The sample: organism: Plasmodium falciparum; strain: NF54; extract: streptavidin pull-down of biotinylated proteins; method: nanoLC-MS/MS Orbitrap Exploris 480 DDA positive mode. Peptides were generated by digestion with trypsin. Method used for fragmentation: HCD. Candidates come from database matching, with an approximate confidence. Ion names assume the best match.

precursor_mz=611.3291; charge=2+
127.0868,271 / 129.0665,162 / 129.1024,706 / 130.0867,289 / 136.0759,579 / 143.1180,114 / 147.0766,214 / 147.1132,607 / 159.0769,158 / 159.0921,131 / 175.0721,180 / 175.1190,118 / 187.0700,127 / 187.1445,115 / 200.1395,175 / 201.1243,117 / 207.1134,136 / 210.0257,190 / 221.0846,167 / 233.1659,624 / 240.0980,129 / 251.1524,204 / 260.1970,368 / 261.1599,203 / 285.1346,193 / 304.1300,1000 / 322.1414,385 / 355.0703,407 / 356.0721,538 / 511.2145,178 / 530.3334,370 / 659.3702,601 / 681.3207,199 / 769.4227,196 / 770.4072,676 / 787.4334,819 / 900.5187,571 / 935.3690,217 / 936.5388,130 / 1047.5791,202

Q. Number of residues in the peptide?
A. Peptide length = 11 residues.

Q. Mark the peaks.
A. 147.1132 (y_1); 260.1970 (y_2); 530.3334 (y_5); 659.3702 (y_6); 787.4334 (y_7); 900.5187 (y_8); 1047.5791 (y_9); 175.0721 (b_2); 322.1414 (b_3); 129.1024 (y_1-H2O); 130.0867 (y_1-NH3); 769.4227 (y_7-H2O); 770.4072 (y_7-NH3); 304.1300 (b_3-H2O); 147.0766 (a_2); 159.0769 (int EG-CO); 187.0700 (int EG); 233.1659 (int FI-CO); 261.1599 (int FI)

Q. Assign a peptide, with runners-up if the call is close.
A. SSFIQEGNVLK 0.99